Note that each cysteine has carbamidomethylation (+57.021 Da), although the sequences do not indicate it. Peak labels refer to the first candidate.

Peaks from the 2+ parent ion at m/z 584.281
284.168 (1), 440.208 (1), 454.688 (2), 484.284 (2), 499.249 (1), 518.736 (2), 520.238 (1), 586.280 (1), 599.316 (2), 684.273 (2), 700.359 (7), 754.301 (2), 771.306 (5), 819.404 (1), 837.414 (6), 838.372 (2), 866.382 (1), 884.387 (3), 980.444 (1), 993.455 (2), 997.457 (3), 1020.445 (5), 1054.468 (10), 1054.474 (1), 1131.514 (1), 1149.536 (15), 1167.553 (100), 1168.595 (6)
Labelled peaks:
284.168,y(2) +HK
484.284,y(4) +SL
599.316,y(5) +D
700.359,y(6) +T
837.414,y(7) +H
997.457,y(8) +C
1054.474,y(9) +G
684.273,b(6)
771.306,b(7) +S
884.387,b(8) +L
819.404,y(7)-H2O
518.736,y(9)-H2O^2
866.382,b(8)-H2O
1167.553,parent
Peptide: IGCHTDSLHK (confidence 0.99)
Modified residues: only the fixed ones; Calculated monoisotopic mass: 1166.5502 Da; Intensity explained: 73%; Protein's organism: Akkermansia muciniphila; Order taken from the database: H9-K10

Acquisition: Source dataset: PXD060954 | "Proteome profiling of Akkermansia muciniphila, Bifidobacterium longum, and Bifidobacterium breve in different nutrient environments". Species: Akkermansia muciniphila ATCC BAA-835. Recorded for this sample: strain: ATCC BAA-835; treatment: monoculture; medium: BHI base medium; material: cell pellet; time: 24 h. The digestion used trypsin. MS/MS acquired on timsTOF Pro.